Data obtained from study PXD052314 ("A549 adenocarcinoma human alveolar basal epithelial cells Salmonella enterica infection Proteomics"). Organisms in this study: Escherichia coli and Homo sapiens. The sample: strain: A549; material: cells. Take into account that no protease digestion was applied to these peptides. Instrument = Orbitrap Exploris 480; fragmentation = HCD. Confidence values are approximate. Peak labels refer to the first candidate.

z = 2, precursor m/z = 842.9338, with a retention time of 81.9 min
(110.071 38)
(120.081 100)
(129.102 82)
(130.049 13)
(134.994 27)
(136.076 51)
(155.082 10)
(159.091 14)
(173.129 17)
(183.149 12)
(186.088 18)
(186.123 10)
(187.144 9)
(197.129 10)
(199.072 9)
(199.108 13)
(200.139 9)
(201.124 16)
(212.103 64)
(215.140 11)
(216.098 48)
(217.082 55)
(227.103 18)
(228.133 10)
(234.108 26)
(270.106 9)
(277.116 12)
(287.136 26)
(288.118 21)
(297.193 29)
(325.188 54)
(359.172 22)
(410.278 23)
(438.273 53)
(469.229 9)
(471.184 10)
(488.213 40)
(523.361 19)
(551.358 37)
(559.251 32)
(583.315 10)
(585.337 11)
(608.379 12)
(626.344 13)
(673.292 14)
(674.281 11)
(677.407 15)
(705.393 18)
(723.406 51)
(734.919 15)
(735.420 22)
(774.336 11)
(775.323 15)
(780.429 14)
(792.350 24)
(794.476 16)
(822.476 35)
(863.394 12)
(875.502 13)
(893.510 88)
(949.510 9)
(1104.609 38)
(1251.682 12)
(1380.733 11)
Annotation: immonium F 120.081, b10+ 893.510, b3+ 212.103, y2-NH3+ 217.082, b4+ 325.188, b5+ 438.273, b8+ 723.406, y2-H2O+ 216.098, internal-PNFE 488.213, b12+ 1104.609, b6+ 551.358, b9+ 822.476, internal-PNFEA 559.251, a4+ 297.193, y3-H2O+ 287.136, y2+ 234.108, y7+ 792.350, a5+ 410.278, internal-PNF 359.172, y3-NH3+ 288.118, a6+ 523.361, internal-AN 186.088, b8-H2O+ 705.393, a9+ 794.476, y7-NH3+ 775.323, internal-PNFEAN 673.292, b10-H2O+ 875.502, b7+ 608.379, y8+ 863.394, b13+ 1251.682, y7-H2O+ 774.336, b14+ 1380.733, b2+ 155.082, internal-GGL 228.133
Peptide call: PGGLLLGDVAPNFEANT
Reliability: 99%
Other contenders: none found
PTMs: none; Chemical formula: C75H117N19O25; Theoretical neutral mass: 1683.8468 Da; Precursor error: +3.7 ppm; Matched intensity: 67%; Bond coverage: 13 of 16; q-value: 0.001; From protein: Peroxiredoxin-6 (PRDX6, P30041); Residues: 2-18; Organism: Homo sapiens; Measured neutral mass: 1683.853 Da